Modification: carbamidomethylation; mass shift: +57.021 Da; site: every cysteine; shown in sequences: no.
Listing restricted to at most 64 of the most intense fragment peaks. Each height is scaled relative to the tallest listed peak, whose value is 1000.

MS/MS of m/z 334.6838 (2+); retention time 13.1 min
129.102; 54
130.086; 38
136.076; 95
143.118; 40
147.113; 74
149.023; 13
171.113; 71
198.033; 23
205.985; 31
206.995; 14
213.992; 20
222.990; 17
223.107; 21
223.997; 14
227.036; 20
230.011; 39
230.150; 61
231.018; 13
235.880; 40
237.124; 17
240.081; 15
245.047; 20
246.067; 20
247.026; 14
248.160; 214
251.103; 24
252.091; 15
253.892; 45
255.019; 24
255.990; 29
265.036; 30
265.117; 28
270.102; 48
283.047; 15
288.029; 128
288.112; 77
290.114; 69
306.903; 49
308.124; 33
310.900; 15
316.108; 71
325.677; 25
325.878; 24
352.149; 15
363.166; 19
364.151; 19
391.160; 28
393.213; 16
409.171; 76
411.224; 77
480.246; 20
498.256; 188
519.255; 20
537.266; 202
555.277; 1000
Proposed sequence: LGSYTK
Est. probability: 99%
Modified residues: none; Elemental formula: C30H49N7O10; Calculated monoisotopic mass: 667.3541 Da; Precursor mass error: -1.6 ppm; Intensity explained: 72%; Backbone bonds with an ion: 5 of 5; Taxon: Homo sapiens; Order not fixed by the main ion series: none
Marked peaks: y1-H2O = 129.10, y1-NH3 = 130.09, immonium Y = 136.08, a2 = 143.12, y1 = 147.11, b2 = 171.11, internal-SY-CO = 223.11, a3 = 230.15, internal-YT-CO = 237.12, y2 = 248.16, internal-SY = 251.10, internal-YT = 265.12, internal-GSY-H2O = 290.11, internal-GSY = 308.12, parent-H2O^2+ = 325.68, internal-SYT = 352.15, y3-H2O = 393.21, internal-GSYT = 409.17, y3 = 411.22, y4-H2O = 480.25, y4 = 498.26, y5-H2O = 537.27, y5 = 555.28

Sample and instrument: In terms of species, the sample is from Homo sapiens. Proteins were proteolysed with trypsin. Frag. method: HCD.